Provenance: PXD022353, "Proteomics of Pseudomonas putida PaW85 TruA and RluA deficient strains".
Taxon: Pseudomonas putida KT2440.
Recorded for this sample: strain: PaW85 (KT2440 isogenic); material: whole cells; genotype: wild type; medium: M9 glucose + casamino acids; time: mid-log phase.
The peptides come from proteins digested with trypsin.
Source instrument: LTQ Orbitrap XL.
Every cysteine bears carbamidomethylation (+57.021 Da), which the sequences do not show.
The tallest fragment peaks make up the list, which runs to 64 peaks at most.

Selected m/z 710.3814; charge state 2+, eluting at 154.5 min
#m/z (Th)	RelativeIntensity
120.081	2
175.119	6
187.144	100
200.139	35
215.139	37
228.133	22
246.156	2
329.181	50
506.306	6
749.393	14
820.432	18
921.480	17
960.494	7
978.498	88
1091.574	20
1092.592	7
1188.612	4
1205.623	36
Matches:
#1 TINLGTANEFIAR	50%
#2 TLNLGTANEFIAR	50%
Mass alone cannot separate the I and L versions.
Neutral mass: 1418.748 Da
Annotated peaks, assuming the first: 187.144 is a2 | 978.498 is y9 | 329.181 is b3 | 215.139 is b2 | 1205.623 is y11 | 200.139 is internal IN-CO | 228.133 is internal IN | 1091.574 is y10 | 820.432 is y7 | 921.480 is y8 | 749.393 is y6 | 960.494 is y9-H2O | 175.119 is y1 | 506.306 is y4 | 246.156 is y2 | 120.081 is Imm-F